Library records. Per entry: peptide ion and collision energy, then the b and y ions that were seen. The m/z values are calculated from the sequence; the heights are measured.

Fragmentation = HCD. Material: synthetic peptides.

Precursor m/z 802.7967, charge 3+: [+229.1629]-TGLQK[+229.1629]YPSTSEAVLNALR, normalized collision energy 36
(175.119 48%) "y1"
(288.203 3%) "y2"
(331.218 14%) "b1"
(359.240 4%) "y3"
(388.239 9%) "b2"
(493.824 59%) "b5(2+)"
(501.323 15%) "b3"
(575.355 88%) "b6(2+)"
(586.367 9%) "y5"
(623.882 5%) "b7(2+)"
(629.382 15%) "b4"
(667.398 17%) "b8(2+)"
(685.436 7%) "y6"
(717.922 12%) "b9(2+)"
(756.473 37%) "y7"
(761.438 9%) "b10(2+)"
(825.959 33%) "b11(2+)"
(861.477 54%) "b12(2+)"
(885.515 11%) "y8"
(889.504 13%) "y14(2+)"
(911.012 36%) "b13(2+)"
(953.533 13%) "y15(2+)"
(967.554 16%) "b14(2+)"
(972.547 17%) "y9"
(986.640 5%) "b5"
(1010.075 5%) "y16(2+)"
(1024.575 18%) "b15(2+)"
(1038.586 22%) "y17(2+)"
(1060.094 8%) "b16(2+)"
(1073.595 15%) "y10"
(1116.636 23%) "b17(2+)"
(1149.703 7%) "b6"
(1160.627 16%) "y11"
(1257.680 100%) "y12"
(1420.743 23%) "y13"

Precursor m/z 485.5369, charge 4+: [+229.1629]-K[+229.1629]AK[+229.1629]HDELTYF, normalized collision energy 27
(166.086 30%) "y1"
(329.150 13%) "y2"
(384.932 2%) "b4(3+)"
(423.275 16%) "b5(3+)"
(466.289 20%) "b6(3+)"
(503.983 34%) "b7(3+)"
(537.666 100%) "b8(3+)"
(592.020 31%) "b9(3+)"
(755.471 1%) "b7(2+)"
(805.995 3%) "b8(2+)"

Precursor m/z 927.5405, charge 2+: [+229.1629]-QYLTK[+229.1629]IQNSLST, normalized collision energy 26
(358.229 13%) "b1"
(521.292 8%) "b2"
(603.387 12%) "b6(2+)"
(634.376 8%) "b3"
(649.315 4%) "y6"
(667.416 22%) "b7(2+)"
(724.437 28%) "b8(2+)"
(735.424 6%) "b4"
(762.399 2%) "y7"
(767.953 46%) "b9(2+)"
(824.495 100%) "b10(2+)"
(868.011 88%) "b11(2+)"
(1092.682 7%) "b5"
(1119.657 6%) "y8"
(1205.766 9%) "b6"
(1220.705 8%) "y9"
(1333.789 9%) "y10"
(1447.867 1%) "b8"
(1496.852 10%) "y11"

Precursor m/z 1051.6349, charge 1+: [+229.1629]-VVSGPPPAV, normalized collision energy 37
(189.123 2%) "y2"
(286.176 23%) "y3"
(329.239 100%) "b1"
(383.229 92%) "y4"
(428.307 57%) "b2"
(480.282 37%) "y5"
(515.339 60%) "b3"
(537.303 2%) "y6"
(572.361 97%) "b4"
(669.413 25%) "b5"
(766.466 2%) "b6"
(934.556 3%) "b8"

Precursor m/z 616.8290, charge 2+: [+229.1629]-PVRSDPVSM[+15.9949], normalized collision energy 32
(166.053 9%) "y1"
(253.085 13%) "y2"
(335.216 1%) "b4(2+)"
(392.729 100%) "b5(2+)"
(426.291 2%) "b2"
(441.256 3%) "b6(2+)"
(449.206 14%) "y4"
(490.790 9%) "b7(2+)"
(534.306 11%) "b8(2+)"
(784.451 28%) "b5"
(980.573 6%) "b7"
(1067.605 2%) "b8"

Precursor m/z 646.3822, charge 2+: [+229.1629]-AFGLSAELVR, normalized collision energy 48
(175.119 100%) "y1"
(274.187 13%) "y2"
(301.207 50%) "b1"
(387.271 24%) "y3"
(448.276 28%) "b2"
(505.297 54%) "b3"
(516.314 5%) "y4"
(587.351 4%) "y5"
(618.381 38%) "b4"
(674.383 4%) "y6"
(705.413 52%) "b5"
(776.450 21%) "b6"
(844.489 7%) "y8"
(905.493 26%) "b7"
(991.557 6%) "y9"

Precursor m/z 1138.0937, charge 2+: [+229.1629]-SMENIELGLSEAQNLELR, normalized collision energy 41
(175.119 78%) "y1"
(288.203 73%) "y2"
(317.202 100%) "b1"
(417.246 8%) "y3"
(448.243 46%) "b2"
(530.330 10%) "y4"
(577.285 76%) "b3"
(644.373 8%) "y5"
(691.328 97%) "b4"
(772.431 4%) "y6"
(804.412 30%) "b5"
(843.468 20%) "y7"
(933.455 40%) "b6"
(972.511 2%) "y8"
(1046.539 8%) "b7"
(1059.543 4%) "y9"
(1103.560 11%) "b8"
(1172.627 3%) "y10"
(1229.648 9%) "y11"
(1342.733 5%) "y12"

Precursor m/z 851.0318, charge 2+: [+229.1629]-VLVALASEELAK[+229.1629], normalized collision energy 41
(329.239 96%) "b1"
(376.276 57%) "y1"
(442.323 100%) "b2"
(447.313 35%) "y2"
(541.391 77%) "b3"
(560.397 26%) "y3"
(612.428 74%) "b4"
(689.440 17%) "y4"
(725.512 36%) "b5"
(796.549 22%) "b6"
(818.482 9%) "y5"
(883.581 7%) "b7"
(905.514 26%) "y6"
(976.551 26%) "y7"
(1012.624 7%) "b8"
(1089.635 20%) "y8"
(1141.667 14%) "b9"
(1160.672 19%) "y9"
(1254.751 2%) "b10"
(1259.741 9%) "y10"
(1325.788 2%) "b11"
(1372.825 10%) "y11"